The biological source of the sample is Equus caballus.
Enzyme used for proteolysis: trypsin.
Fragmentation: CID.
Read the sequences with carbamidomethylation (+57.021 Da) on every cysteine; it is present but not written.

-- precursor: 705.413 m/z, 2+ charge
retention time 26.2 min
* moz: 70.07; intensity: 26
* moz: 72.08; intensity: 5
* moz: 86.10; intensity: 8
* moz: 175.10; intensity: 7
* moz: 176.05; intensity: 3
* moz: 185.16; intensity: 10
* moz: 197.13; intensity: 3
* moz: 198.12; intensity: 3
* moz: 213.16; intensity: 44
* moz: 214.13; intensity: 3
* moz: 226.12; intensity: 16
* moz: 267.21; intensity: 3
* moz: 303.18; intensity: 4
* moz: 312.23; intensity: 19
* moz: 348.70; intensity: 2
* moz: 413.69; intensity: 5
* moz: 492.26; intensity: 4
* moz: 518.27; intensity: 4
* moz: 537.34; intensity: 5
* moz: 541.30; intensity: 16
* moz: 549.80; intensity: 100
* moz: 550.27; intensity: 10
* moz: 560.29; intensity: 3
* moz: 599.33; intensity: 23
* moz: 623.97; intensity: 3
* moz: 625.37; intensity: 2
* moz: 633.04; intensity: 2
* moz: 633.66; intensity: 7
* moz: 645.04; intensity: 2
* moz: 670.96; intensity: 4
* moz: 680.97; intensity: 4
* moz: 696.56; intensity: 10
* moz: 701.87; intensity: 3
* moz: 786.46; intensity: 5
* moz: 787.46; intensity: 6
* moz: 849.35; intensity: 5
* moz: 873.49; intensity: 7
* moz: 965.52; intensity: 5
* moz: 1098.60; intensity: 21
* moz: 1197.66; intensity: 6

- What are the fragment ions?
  {"303.18": "y2 +QR", "560.29": "y4 +AW", "786.46": "y6 +LL", "873.49": "y7 +S", "1098.60": "y9 +PQ", "549.80": "y9++", "1197.66": "y10 +V", "599.33": "y10++", "213.16": "b2 +LV", "312.23": "b3 +V", "537.34": "b5 +PQ", "541.30": "y9-NH3++", "185.16": "a2", "198.12": "PQ-CO internal", "226.12": "PQ internal", "70.07": "imm(P)", "72.08": "imm(V)", "86.10": "imm(L/I)"}

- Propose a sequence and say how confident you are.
  LVVPQSLLAWQR
Conf.: 90%

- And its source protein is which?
  Phospholipase B-like (PLBD1, A0A9L0S1D6), residues 315 to 326.